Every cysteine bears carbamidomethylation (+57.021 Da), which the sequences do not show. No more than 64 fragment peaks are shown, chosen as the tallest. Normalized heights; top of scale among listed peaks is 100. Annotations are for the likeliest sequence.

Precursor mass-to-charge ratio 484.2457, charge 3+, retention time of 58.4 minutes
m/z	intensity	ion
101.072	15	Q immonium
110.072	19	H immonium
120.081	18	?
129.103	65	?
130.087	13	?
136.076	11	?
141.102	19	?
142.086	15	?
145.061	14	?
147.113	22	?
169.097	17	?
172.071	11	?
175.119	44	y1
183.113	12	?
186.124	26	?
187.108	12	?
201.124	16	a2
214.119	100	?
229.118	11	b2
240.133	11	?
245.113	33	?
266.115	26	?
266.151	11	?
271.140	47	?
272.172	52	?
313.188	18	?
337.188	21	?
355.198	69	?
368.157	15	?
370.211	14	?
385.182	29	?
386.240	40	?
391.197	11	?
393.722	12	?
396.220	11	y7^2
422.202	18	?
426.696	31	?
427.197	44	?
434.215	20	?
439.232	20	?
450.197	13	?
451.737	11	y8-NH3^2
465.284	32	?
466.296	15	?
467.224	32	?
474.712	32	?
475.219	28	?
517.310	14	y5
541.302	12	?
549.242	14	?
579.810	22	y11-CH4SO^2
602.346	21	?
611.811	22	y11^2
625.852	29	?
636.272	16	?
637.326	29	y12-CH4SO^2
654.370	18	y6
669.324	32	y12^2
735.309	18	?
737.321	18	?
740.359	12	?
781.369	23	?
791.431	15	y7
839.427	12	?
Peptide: IDGM(+15.99)VQHHTGALR [0.80]; else another sequence or form [0.20]
Neutral mass: 1449.715 Da

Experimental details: The proteins underwent trypsin digestion. Acquisition: HCD on Q Exactive.